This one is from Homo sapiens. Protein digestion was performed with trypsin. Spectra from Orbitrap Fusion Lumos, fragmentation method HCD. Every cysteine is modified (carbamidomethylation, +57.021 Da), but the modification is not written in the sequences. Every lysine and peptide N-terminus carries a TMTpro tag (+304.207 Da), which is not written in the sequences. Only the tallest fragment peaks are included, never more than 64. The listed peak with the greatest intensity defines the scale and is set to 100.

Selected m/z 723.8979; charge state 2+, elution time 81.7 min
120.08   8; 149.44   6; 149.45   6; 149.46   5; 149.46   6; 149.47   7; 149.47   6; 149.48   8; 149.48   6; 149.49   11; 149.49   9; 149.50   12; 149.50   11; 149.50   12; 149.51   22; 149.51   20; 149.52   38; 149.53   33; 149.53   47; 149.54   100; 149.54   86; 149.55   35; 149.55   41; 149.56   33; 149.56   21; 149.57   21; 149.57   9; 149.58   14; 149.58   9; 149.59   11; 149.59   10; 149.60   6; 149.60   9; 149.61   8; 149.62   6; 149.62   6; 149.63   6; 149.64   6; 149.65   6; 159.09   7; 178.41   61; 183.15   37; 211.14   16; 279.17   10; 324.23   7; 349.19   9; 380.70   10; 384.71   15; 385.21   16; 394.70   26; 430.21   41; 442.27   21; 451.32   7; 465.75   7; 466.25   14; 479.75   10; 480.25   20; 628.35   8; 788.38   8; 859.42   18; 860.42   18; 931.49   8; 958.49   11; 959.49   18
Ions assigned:
- Imm-F, 120.08
- Imm-W, 159.09
- y2, 279.17
- b4^2, 430.21
- b1, 442.27
- b5^2, 479.75
- b2, 628.35
- b3, 788.38
- b4, 859.42
- b4 13C, 860.42
- b5, 958.49
Candidate: HWCAVPILF, probability 0.75; else something unlisted, probability 0.25